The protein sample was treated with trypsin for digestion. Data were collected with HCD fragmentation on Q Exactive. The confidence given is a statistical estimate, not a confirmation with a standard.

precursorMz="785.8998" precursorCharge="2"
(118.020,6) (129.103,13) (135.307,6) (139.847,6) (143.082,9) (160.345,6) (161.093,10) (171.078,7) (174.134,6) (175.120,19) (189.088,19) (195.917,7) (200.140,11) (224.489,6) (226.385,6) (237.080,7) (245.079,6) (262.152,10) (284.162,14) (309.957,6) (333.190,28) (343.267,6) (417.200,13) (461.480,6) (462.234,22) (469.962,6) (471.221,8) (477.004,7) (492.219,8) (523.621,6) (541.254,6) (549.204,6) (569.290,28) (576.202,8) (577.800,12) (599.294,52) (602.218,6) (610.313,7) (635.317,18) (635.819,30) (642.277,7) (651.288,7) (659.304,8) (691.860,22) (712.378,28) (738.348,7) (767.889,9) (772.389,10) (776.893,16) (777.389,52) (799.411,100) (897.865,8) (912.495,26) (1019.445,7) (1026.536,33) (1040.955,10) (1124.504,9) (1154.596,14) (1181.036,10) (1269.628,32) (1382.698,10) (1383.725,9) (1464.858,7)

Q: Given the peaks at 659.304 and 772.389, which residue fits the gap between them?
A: A gap of 113.085 fits leucine or isoleucine (L/I), residue mass 113.084.

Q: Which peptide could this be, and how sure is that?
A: STLDQNLSLHEASR
Estimated confidence: secure

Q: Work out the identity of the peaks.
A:
161.093 → a2
171.078 → b2-H2O
175.120 → y1
189.088 → b2
262.152 → y2
284.162 → b3-H2O
333.190 → y3
417.200 → b4
462.234 → y4
471.221 → int(LDQN)
569.290 → y10-NH3^2+
577.800 → y10^2+
599.294 → y5
635.317 → y11^2+
642.277 → b6-NH3
659.304 → b6
691.860 → y12^2+
712.378 → y6
772.389 → b7
776.893 → p-H2O^2+
777.389 → p-NH3^2+
799.411 → y7
912.495 → y8
1026.536 → y9
1154.596 → y10
1269.628 → y11
1382.698 → y12

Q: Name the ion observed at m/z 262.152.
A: The signal at m/z 262.152 corresponds to y2, namely the last 2 residues (SR), charge 1+.

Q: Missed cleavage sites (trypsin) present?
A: None present.

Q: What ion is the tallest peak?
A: m/z 799.411 represents y7, namely the last 7 residues (SLHEASR), charge 1+.

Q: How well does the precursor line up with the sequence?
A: The theoretical m/z is 785.8946, which gives an error of +6.6 ppm.